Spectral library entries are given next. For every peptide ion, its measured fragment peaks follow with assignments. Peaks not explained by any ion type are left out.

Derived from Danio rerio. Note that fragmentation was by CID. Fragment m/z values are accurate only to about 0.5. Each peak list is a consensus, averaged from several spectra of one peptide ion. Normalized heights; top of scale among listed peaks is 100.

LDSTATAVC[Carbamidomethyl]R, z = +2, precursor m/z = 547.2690
productMz:538.40; int:100; annotation:parent-H2O^2
productMz:606.40; int:56; annotation:y5
productMz:677.40; int:29; annotation:y6
productMz:434.40; int:27; annotation:y3
productMz:505.20; int:25; annotation:y4
productMz:335.20; int:21; annotation:y2
productMz:865.40; int:20; annotation:y8
productMz:642.40; int:17; annotation:b7-H2O
productMz:229.00; int:11; annotation:b2
productMz:399.20; int:11; annotation:b4-H2O
productMz:571.40; int:11; annotation:b6-H2O
ID confidence: 99%

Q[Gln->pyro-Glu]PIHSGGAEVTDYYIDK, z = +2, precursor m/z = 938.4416
productMz:1175.60; int:100; annotation:b12
productMz:701.40; int:89; annotation:y5
productMz:929.40; int:74; annotation:parent-H2O^2
productMz:1176.60; int:65; annotation:b12+i
productMz:1330.60; int:47; annotation:y12
productMz:1417.80; int:38; annotation:y13
productMz:1418.80; int:35; annotation:y13+i
productMz:959.60; int:34; annotation:b10
productMz:1016.60; int:33; annotation:y8
productMz:917.60; int:32; annotation:y7
productMz:1731.00; int:32; annotation:b16+i
productMz:1331.60; int:32; annotation:y12+i
productMz:660.40; int:31; annotation:b7
productMz:702.40; int:29; annotation:y5+i
productMz:860.60; int:29; annotation:b9
productMz:375.20; int:29; annotation:y3
productMz:1730.00; int:25; annotation:b16
productMz:731.40; int:24; annotation:b8
productMz:778.00; int:24; annotation:y14^2
productMz:918.40; int:23; annotation:y7+i
productMz:1614.80; int:23; annotation:b15
productMz:1501.80; int:23; annotation:b14
productMz:538.40; int:22; annotation:y4
productMz:546.40; int:22; annotation:b5
productMz:1502.80; int:21; annotation:b14+i
productMz:1157.80; int:21; annotation:b12-H2O
productMz:1338.60; int:21; annotation:b13
productMz:459.40; int:20; annotation:b4
productMz:769.00; int:19; annotation:y14-H2O^2
productMz:861.60; int:19; annotation:b9+i
ID confidence: 99%

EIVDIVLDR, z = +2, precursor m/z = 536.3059
productMz:403.20; int:100; annotation:y3
productMz:651.40; int:69; annotation:b6-H2O
productMz:502.40; int:57; annotation:y4
productMz:552.40; int:42; annotation:b5-H2O
productMz:439.20; int:26; annotation:b4-H2O
productMz:290.20; int:25; annotation:y2
productMz:730.40; int:25; annotation:y6
productMz:652.40; int:24; annotation:b6-H2O+i
productMz:404.20; int:20; annotation:y3+i
productMz:527.40; int:18; annotation:parent-H2O^2
productMz:615.40; int:17; annotation:y5
productMz:503.40; int:15; annotation:y4+i
productMz:829.60; int:14; annotation:y7
productMz:415.20; int:12; annotation:y7^2
productMz:553.40; int:12; annotation:b5-H2O+i
productMz:764.40; int:11; annotation:b7-H2O
productMz:731.40; int:9; annotation:y6+i
productMz:440.20; int:7; annotation:b4-H2O+i
productMz:830.60; int:7; annotation:y7+i
productMz:175.00; int:6; annotation:y1
productMz:324.20; int:6; annotation:b3-H2O
productMz:669.40; int:6; annotation:b6
productMz:616.40; int:6; annotation:y5+i
productMz:765.40; int:6; annotation:b7-H2O+i
productMz:215.20; int:5; annotation:a2
productMz:782.40; int:5; annotation:b7
productMz:570.40; int:5; annotation:b5
ID confidence: 99%